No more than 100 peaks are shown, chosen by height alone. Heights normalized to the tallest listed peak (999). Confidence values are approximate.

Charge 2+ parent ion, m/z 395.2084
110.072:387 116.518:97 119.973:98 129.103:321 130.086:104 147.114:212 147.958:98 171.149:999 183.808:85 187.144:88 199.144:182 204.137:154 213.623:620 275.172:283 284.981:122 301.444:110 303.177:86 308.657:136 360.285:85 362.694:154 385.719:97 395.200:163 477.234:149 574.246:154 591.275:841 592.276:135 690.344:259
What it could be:
  VVNSDAGK: 99%
Modifications: none; Elemental formula: C32H56N10O13; Theoretical neutral mass: 788.4028 Da; Cleavages seen: 6 of 7; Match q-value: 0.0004; Taxon: Danio rerio; Observed mass: 788.402 Da
Interpreted peaks: 147.114 = y1 | 204.137 = y2 | 275.172 = y3 | 477.234 = y5 | 591.275 = y6 | 690.344 = y7 | 199.144 = b2 | 129.103 = y1-H2O | 130.086 = y1-NH3 | 574.246 = y6-NH3 | 171.149 = a2 | 592.276 = y6 isotope

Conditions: Species of origin: Danio rerio. Sample conditions: material: gastrointestinal tract. The proteins had been digested by trypsin. MS instrument: Q Exactive HF | fragmentation: HCD.